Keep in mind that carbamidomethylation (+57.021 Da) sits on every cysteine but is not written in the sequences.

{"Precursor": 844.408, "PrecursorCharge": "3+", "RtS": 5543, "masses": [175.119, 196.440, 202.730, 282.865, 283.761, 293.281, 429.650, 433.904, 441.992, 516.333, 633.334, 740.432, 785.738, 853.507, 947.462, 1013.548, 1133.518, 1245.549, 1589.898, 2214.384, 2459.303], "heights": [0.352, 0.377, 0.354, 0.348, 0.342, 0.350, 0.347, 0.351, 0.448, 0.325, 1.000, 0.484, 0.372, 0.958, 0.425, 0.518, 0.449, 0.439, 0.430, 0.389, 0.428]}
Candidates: {"LREVELLCQEQGEENAPFVDR": "good, 90%"}
Elemental formula: C107H171N31O38S
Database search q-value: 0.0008
Source protein: Microtubule-associated protein RP/EB family member 1 (MAPRE2, A0A671UPX8)
Precursor neutral mass: 2530.202 Da
Order not shown by the fragments: L1-L6, Q9-Q11, G12-E13, E14-A16, P17-D20
Peak labels: 175.119 -> y1, 633.334 -> y5, 740.432 -> b6, 853.507 -> b7, 947.462 -> y8, 1013.548 -> b8, 1133.518 -> y10

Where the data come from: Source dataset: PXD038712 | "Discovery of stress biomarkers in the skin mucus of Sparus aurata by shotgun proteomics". The sample was prepared from Sparus aurata. Peptides were produced with trypsin as the protease. Data acquired on Q Exactive.